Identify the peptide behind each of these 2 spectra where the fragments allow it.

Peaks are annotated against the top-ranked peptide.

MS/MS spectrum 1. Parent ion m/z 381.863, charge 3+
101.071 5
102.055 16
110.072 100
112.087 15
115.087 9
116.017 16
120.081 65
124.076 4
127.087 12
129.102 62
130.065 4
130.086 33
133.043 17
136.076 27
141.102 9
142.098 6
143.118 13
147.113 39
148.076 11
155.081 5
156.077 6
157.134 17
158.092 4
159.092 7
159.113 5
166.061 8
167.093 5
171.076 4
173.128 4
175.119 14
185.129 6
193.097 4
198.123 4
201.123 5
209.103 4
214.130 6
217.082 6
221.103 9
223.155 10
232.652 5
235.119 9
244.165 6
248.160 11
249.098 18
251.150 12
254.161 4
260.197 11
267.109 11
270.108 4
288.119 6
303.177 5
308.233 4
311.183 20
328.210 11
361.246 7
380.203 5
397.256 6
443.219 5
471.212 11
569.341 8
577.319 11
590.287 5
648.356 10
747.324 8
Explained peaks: [(147.113, "y1"), (260.197, "y2"), (397.256, "y3"), (214.130, "b1"), (311.183, "b2"), (471.212, "b3"), (747.324, "b5"), (129.102, "y1-H2O"), (130.086, "y1-NH3"), (443.219, "a3"), (102.055, "imm. E"), (110.072, "imm. H"), (112.087, "imm. R-NH3"), (120.081, "imm. F"), (133.043, "imm. C(cam)")]
Sequence: [Carbamidomethyl]-RPC[Carbamidomethyl]FEHLK
Est. probability: 0.75
Observed mass: 1142.567 Da

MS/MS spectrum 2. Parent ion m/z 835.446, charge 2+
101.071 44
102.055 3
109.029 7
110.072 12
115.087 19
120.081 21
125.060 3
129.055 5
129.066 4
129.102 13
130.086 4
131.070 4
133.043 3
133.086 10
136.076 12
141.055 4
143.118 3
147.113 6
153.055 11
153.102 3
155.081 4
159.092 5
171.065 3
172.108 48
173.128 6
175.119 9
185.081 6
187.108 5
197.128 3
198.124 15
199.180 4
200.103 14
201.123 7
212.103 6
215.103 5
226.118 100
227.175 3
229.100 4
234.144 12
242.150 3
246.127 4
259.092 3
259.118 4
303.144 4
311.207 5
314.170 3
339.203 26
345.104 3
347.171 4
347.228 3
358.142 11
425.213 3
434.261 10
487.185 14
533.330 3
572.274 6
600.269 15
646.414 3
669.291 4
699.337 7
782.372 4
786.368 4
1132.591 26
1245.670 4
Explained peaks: [(147.113, "y1"), (234.144, "y2"), (347.228, "y3"), (434.261, "y4"), (533.330, "y5"), (646.414, "y6"), (1132.591, "y10"), (1245.670, "y11"), (129.066, "b1"), (200.103, "b2"), (425.213, "b4"), (129.102, "y1-H2O"), (130.086, "y1-NH3"), (101.071, "a1"), (172.108, "a2"), (339.203, "internal PQL"), (358.142, "internal PME"), (487.185, "internal PMEE"), (600.269, "internal PMEEL"), (699.337, "internal PMEELV"), (102.055, "imm. E")]
Sequence: [Carbamidomethyl]-AAPQLPMEELVSLSK
Est. probability: 0.90
Monoisotopic mass: 1668.8757 Da
Bonds covered: 10 of 14
Observed mass: 1668.877 Da

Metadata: Sample origin: Rattus norvegicus. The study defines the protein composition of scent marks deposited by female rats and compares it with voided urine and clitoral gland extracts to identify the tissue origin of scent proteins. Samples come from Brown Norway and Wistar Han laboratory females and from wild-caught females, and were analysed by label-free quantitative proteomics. Recorded for this sample: method: nanoLC-MS/MS, data-dependent acquisition, label-free. The protein sample was treated with trypsin for digestion.